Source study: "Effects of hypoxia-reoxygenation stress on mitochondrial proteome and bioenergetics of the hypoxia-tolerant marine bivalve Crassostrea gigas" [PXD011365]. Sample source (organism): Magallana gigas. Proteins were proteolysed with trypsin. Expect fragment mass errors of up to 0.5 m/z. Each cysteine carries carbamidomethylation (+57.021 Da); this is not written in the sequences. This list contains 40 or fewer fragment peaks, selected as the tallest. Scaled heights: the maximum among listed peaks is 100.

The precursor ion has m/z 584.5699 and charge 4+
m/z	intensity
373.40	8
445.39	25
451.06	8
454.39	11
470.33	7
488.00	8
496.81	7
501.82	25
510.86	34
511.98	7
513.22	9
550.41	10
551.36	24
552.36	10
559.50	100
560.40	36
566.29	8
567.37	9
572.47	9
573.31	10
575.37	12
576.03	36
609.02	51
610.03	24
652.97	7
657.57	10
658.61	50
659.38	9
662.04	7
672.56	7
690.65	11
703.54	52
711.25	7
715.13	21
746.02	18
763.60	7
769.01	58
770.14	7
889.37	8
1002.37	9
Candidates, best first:
1) EHLHFDQLVVPPLVLQHDAK - confident
Chemical formula: C108H167N29O29
Theoretical neutral mass: 2334.2485 Da
Share of listed intensity explained: 44%
Backbone bonds with an ion: 8 of 19
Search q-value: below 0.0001
Observed mass: 2334.250 Da
Residues the ladder does not order: E1-H2, H4-Q7, L8-V9, P11-L13, L15-Q16, H17-K20
Ions assigned: 373.40 [y10+++], 454.39 [b7++], 470.33 [y4], 510.86 [b8++ or y9++], 550.41 [y10-H2O++], 559.50 [y10++], 609.02 [y11++], 652.97 [y17+++], 658.61 [y12++ or b11++], 690.65 [y18+++], 711.25 [y6], 715.13 [y13++], 763.60 [b13++], 889.37 [b7-H2O], 1002.37 [b17++ or b8-H2O]